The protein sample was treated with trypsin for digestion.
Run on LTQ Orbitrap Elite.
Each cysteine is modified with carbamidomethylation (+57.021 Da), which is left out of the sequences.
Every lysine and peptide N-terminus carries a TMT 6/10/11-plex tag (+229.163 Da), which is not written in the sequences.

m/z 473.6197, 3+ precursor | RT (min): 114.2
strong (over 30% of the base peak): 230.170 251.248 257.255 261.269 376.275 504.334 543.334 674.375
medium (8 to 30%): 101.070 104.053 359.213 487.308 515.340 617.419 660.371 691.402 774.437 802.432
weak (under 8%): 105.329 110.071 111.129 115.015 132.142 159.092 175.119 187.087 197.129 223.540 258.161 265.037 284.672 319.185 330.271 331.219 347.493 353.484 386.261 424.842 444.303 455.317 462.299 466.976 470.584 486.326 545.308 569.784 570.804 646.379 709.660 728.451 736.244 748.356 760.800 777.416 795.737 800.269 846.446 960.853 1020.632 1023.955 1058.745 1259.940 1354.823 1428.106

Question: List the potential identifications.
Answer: ELAMQIQK
Assignment confidence: near certain

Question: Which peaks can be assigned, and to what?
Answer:
  101.070 imm(Q)
  104.053 imm(M)
  230.170 whole tag
  331.219 a1
  359.213 b1
  376.275 y1
  444.303 a2
  486.326 y2-H2O
  487.308 y2-NH3
  504.334 y2
  515.340 a3
  543.334 b3
  617.419 y3
  646.379 a4
  674.375 b4
  728.451 y4-NH3
  774.437 a5
  802.432 b5

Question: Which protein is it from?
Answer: RNA helicase (MGAL_10B032389, A0A8B6F7Z1), residues 265 to 272.

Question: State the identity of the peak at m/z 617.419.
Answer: For m/z 617.419, the assignment is y3: the last 3 residues (IQK), charge 1+.

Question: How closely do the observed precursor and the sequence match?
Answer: Theoretical m/z 473.6196; mass error +0.3 ppm.

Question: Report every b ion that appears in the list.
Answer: b1, b3, b4 and b5.